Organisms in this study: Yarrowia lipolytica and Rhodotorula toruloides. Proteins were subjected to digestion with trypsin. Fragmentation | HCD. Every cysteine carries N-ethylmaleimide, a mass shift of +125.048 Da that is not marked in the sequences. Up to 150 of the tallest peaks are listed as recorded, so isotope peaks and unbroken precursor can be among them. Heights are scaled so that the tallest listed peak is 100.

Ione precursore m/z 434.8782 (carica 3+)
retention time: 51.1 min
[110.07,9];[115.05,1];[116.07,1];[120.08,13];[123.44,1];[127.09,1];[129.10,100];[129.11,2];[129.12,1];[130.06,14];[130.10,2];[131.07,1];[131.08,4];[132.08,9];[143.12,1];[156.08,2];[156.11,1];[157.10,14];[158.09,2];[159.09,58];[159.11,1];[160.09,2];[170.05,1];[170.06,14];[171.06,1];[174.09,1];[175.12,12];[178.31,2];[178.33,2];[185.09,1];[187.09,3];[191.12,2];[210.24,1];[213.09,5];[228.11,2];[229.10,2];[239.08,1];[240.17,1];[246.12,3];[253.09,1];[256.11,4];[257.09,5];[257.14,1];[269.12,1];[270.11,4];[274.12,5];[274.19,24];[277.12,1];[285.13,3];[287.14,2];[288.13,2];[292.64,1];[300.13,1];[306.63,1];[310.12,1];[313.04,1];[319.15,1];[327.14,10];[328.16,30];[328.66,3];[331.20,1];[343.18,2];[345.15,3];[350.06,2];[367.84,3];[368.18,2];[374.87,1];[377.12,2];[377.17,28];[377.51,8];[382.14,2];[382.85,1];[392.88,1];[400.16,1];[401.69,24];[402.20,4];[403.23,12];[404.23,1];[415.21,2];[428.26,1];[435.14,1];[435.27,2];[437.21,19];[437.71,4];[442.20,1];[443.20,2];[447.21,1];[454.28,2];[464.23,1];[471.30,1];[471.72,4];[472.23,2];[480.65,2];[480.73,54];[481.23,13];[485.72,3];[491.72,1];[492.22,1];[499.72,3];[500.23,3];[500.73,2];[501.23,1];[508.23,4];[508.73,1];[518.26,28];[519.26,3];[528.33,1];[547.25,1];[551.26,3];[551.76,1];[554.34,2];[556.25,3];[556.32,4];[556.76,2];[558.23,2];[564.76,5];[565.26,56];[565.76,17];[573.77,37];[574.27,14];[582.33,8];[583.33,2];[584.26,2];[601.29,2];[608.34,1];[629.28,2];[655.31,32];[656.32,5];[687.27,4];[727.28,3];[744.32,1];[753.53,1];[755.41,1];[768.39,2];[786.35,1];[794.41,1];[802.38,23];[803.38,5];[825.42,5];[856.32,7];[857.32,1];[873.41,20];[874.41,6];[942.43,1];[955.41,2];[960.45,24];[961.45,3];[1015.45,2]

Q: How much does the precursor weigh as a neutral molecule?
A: 1301.613 Da = 3 × (m/z − 1.00728).

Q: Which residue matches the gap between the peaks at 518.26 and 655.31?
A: With a residue mass of 137.06, histidine (H) matches the gap of 137.05.

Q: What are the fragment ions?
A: y1 +R (175.12), y2 +V (274.19), y3 +E (403.23), y4 +D (518.26), y5 +H (655.31), y5++ (328.16), y6 +F (802.38), y6++ (401.69), y7 +A (873.41), y7++ (437.21), y8 +S (960.45), y8++ (480.73), y9++ +W (573.77), y9+++ (382.85), b2 +GV (157.10), b3 +W (343.18), b10++ (564.76), y1-NH3 (158.09), y8-H2O++ (471.72), y9-NH3++ (565.26), a2 (129.10), WS-CO internal (246.12), HD internal (253.09), WS-H2O internal (256.11), FH-CO internal (257.14), WS internal (274.12), FH internal (285.13), WSA-H2O internal (327.14), WSA internal (345.15), HDE internal (382.14), FHD internal (400.16), SAFH internal (443.20), WSAF internal (492.22), immonium H (110.07), immonium F (120.08), immonium R (129.11), immonium W (159.09), immonium W isotope (160.09), y5++ isotope (328.66), y6++ isotope (402.20), y3 isotope (404.23), y7++ isotope (437.71), y8-H2O++ isotope (472.23), y8++ isotope (481.23), y4 isotope (519.26), y9-NH3++ isotope (565.76), y9++ isotope (574.27), y5 isotope (656.32), y6 isotope (803.38), y7 isotope (874.41)

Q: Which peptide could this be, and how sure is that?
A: GVWSAFHDEVR, confident